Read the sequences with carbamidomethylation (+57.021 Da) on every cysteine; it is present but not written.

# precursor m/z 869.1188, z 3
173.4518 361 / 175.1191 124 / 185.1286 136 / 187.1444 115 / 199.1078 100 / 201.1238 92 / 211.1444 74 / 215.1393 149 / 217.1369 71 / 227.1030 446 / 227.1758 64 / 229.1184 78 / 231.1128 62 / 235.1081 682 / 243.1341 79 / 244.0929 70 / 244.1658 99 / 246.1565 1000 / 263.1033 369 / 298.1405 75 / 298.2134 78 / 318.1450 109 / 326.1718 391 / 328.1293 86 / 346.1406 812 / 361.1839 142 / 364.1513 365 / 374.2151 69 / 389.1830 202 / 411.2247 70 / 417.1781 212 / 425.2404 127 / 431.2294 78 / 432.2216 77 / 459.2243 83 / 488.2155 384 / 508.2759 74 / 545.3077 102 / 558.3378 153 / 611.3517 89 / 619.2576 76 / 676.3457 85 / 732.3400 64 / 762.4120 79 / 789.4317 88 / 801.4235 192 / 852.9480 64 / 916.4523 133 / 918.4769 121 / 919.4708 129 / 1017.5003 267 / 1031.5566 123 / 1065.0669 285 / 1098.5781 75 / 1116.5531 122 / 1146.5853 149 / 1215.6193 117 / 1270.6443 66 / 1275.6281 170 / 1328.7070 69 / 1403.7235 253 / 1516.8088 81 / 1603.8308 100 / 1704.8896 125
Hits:
#1 DFTIPEVVTSIKEDIELMLADAR, probability 99%
Chemical formula: C115H189N27O39S
Calculated monoisotopic mass: 2604.3357 Da
Precursor mass error: -0.4 ppm
Backbone bonds with an ion: 18 of 22
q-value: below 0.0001
Protein match: Ferritin-like protein (HMPREF0397_0956, D5RCM1)
Order not shown by the fragments: D1-F2, P5-V8
Fragment assignments: {"y1": 175.12, "y2": 246.16, "y3": 361.18, "y4": 432.22, "y5": 545.31, "y6": 676.35, "y7": 789.43, "y8": 918.48, "y9": 1031.56, "y10": 1146.59, "y11": 1275.63, "y12": 1403.72, "y13": 1516.81, "y14": 1603.83, "y15": 1704.89, "y15²⁺": 852.95, "y19²⁺": 1065.07, "b2": 263.10, "b3": 364.15, "b3-H2O": 346.14, "b4-H2O": 459.22, "a2": 235.11, "int LA": 185.13, "int TI-CO": 187.14, "int PE-CO": 199.11, "int VT": 201.12, "int IP": 211.14, "int TI": 215.14, "int PE": 227.10, "int EV": 229.12, "int IE": 243.13, "int PEV": 326.17, "int PEVV": 425.24}

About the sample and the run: Species of origin: Fusobacterium nucleatum subsp. nucleatum ATCC 23726. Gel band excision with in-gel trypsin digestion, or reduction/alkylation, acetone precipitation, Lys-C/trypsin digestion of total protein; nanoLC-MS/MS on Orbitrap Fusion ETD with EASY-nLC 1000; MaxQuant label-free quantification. Conditions of this sample: strain: ATCC 23726; material: cells; genome: NZ_CP028109.1. Cleaved with trypsin. Run on Orbitrap Fusion, fragmented with HCD.